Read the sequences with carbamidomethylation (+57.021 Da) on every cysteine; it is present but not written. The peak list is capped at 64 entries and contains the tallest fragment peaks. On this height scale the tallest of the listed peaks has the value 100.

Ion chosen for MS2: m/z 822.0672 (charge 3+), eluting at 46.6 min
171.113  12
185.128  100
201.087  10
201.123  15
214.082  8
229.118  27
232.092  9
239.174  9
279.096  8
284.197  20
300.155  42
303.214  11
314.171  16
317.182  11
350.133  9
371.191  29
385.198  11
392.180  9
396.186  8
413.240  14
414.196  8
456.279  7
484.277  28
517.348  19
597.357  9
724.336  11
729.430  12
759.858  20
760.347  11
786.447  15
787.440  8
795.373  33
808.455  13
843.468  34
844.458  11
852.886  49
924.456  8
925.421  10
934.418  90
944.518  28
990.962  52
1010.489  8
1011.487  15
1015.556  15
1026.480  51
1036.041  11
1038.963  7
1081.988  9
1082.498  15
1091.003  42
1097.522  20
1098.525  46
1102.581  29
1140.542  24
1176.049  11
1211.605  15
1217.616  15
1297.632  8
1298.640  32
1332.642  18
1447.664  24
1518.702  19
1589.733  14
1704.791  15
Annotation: 303.214 (y2 +RK); 517.348 (y4 +TI); 729.430 (y6 +PD); 786.447 (y7 +G); 843.468 (y8 +G); 944.518 (y9 +T); 1015.556 (y10 +A); 1102.581 (y11 +S); 1217.616 (y12 +D); 1332.642 (y13 +D); 1447.664 (y14 +D); 724.336 (y14++); 1518.702 (y15 +A); 759.858 (y15++); 1589.733 (y16 +A); 795.373 (y16++); 852.886 (y17++ +D); 934.418 (y18++ +Y); 990.962 (y19++ +L); 1026.480 (y20++ +A); 1091.003 (y21++ +E); 1140.542 (y22++ +V); 1176.049 (y23++ +A); 185.128 (b2 +IA); 284.197 (b3 +V); 413.240 (b4 +E); 484.277 (b5 +A); 597.357 (b6 +L); 925.421 (y18-H2O++); 1081.988 (y21-H2O++); 1082.498 (y21-NH3++); 456.279 (a5); 171.113 (internal AV); 201.087 (internal EA); 201.123 (internal VE-CO); 229.118 (internal VE); 279.096 (internal YD); 300.155 (internal AVE); 314.171 (internal EAL); 350.133 (internal YDA); 371.191 (internal AVEA); 392.180 (internal LYD)
Sequences that fit:
1) IAVEALYDAADDDSATGGPDTIRK - 99%
Mods: none
Molecular formula: C104H166N28O41
Cleavages seen: 20 of 23
Organism: Frankia alni
Residues the ladder does not order: P19-D20, T21-I22, R23-K24

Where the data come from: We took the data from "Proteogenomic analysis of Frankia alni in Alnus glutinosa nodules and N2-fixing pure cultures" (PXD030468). organism=Frankia alni. Cleavage enzyme: trypsin. The instrument was Q Exactive HF.